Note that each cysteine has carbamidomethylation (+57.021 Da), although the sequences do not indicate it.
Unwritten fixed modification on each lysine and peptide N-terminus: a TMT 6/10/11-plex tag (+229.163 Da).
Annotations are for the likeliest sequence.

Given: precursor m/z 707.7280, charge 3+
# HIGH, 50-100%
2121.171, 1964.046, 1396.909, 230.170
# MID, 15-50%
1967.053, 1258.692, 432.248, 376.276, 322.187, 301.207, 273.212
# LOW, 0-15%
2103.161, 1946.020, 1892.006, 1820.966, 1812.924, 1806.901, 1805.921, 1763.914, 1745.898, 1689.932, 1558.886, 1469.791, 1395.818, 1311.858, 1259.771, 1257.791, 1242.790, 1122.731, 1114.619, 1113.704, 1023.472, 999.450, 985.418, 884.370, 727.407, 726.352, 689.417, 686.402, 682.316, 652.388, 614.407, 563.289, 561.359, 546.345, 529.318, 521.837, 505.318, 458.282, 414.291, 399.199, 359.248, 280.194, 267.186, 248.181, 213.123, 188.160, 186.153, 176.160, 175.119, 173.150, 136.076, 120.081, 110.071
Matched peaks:
- 376.276: y1
- 505.318: y2
- 652.388: y3
- 1122.731: y5
- 1395.818: y8
- 1558.886: y9
- 1689.932: y10
- 1820.966: y11
- 301.207: b1
- 432.248: b2
- 563.289: b3
- 726.352: b4
- 999.450: b7
- 1469.791: b9
- 1745.898: b11
- 359.248: y1-NH3
- 689.417: y8-H2O^2
- 273.212: a1
- 2121.171: prec
- 120.081: Imm-F
- 136.076: Imm-Y
- 230.170: whole tag
Candidate peptides:
1. AMMYSGELKFEK, probability 99%
Mods: only the fixed ones
Chemical formula: C88[13C]12H160N17[15N]3O25S2
Calculated mass: 2120.1619 Da
Intensity explained: 46%
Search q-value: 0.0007
Organism: Homo sapiens
Neutral mass: 2120.162 Da
Residues the ladder does not order: S5-E7, L8-K9

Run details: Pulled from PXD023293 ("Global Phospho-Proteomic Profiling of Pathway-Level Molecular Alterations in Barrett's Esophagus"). Sample: Homo sapiens. Sample conditions: material: esophageal biopsy; multiplexed: Barrett's esophagus, paired adjacent normal and non-Barrett's control biopsies. Proteolytic enzyme: trypsin. Instrument for these spectra: Q Exactive HF-X. Note that fragments of known charge are reported as if singly charged.